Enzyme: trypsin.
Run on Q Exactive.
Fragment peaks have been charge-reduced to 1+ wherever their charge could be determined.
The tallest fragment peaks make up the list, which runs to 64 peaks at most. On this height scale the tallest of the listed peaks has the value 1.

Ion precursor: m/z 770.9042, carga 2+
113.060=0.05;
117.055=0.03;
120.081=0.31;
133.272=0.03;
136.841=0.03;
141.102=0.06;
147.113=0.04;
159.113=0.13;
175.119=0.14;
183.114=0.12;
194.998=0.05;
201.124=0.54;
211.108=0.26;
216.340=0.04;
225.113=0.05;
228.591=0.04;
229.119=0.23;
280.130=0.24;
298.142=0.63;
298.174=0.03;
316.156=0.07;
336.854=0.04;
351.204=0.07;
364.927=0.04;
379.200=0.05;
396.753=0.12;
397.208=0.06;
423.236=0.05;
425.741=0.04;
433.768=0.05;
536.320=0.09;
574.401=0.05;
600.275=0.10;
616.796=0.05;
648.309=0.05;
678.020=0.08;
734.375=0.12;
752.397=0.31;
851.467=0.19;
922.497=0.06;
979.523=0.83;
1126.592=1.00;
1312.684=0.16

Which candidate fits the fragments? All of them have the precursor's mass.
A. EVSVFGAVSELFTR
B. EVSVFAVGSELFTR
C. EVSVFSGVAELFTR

Option A. b and y ion matches: 11 for A, 9 for B and 8 for C.

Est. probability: 99%
Matched peaks:
175.119	y1
423.236	y3
536.320	y4
752.397	y6
851.467	y7
922.497	y8
979.523	y9
1126.592	y10
1312.684	y12
229.119	b2
316.156	b3
734.375	y6-H2O
211.108	b2-H2O
298.142	b3-H2O
397.208	b4-H2O
201.124	a2
120.081	F immonium